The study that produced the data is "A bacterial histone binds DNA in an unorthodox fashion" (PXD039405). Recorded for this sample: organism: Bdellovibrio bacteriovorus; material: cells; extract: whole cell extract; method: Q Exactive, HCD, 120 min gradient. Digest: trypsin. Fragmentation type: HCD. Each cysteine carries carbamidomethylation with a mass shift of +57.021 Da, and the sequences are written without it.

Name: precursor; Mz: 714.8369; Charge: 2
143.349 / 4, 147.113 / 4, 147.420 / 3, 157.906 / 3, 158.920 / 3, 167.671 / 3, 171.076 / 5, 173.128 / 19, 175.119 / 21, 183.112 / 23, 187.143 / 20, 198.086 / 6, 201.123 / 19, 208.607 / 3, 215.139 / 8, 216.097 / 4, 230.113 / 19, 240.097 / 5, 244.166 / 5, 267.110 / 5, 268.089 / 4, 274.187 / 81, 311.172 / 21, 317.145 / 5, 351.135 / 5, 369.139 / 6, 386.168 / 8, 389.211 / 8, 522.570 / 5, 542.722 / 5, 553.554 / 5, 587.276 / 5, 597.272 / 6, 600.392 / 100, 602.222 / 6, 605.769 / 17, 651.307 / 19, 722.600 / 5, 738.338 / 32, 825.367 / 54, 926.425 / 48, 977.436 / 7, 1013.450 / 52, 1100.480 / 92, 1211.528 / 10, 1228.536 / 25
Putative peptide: VTQSSTSSFDDVR
ID confidence: 0.99
Chemical formula: C58H93N17O25; Calculated monoisotopic mass: 1427.6529 Da; Bond coverage: 10 of 12; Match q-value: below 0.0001; Species: Bdellovibrio bacteriovorus; Observed mass: 1427.659 Da; Order not shown by the fragments: V1-T2, F9-D10
Assigned peaks:
- a2, 173.128
- y1, 175.119
- b2-H2O, 183.112
- int. QS-H2O, 198.086
- b2, 201.123
- int. QS, 216.097
- int. TQ, 230.113
- y2, 274.187
- b3-H2O, 311.172
- int. TQS, 317.145
- y3, 389.211
- y11-H2O²⁺, 605.769
- y5, 651.307
- y6, 738.338
- y7, 825.367
- y8, 926.425
- y9, 1013.450
- y10, 1100.480
- y11-NH3, 1211.528
- y11, 1228.536